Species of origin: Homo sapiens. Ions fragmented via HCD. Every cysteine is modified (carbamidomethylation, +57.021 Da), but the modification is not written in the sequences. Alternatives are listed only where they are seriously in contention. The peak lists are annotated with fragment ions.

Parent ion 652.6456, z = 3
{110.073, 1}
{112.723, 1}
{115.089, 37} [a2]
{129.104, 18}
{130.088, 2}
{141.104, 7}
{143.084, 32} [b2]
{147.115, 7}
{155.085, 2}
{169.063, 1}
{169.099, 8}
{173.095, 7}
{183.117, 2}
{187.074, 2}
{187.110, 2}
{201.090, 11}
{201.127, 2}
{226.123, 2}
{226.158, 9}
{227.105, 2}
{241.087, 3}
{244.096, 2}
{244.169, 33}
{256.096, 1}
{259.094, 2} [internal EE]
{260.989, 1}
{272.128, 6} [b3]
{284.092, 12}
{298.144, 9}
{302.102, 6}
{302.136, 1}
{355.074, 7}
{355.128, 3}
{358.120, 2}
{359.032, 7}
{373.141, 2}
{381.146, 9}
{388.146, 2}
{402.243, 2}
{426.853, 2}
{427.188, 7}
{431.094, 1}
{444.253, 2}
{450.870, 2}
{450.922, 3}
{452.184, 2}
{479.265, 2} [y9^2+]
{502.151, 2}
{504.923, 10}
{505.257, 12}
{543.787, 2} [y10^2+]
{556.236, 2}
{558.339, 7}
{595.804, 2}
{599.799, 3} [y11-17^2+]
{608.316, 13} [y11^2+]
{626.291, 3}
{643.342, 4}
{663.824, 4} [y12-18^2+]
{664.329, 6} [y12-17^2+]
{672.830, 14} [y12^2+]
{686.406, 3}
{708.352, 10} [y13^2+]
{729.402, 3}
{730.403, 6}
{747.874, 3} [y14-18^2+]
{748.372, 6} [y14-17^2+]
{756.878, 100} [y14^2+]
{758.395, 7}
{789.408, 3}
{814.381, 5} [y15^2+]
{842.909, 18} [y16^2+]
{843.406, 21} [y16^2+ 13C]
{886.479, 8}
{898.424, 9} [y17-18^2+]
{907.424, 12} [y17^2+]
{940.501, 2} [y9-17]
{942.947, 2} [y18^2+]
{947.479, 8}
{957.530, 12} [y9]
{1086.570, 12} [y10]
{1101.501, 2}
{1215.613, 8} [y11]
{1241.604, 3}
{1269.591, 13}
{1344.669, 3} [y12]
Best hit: AAEGDPAEEEAEAQ(+0.98)RALVV (confidence 99%)
Chemical formula: C81H130N22O34 | Theoretical neutral mass: 1954.9120 Da | Error: +1.5 ppm | Matched intensity: 53% | Source protein: Protein FAM43A (FAM43A, Q8N2R8) | Species: Homo sapiens | Measured neutral mass: 1954.915 Da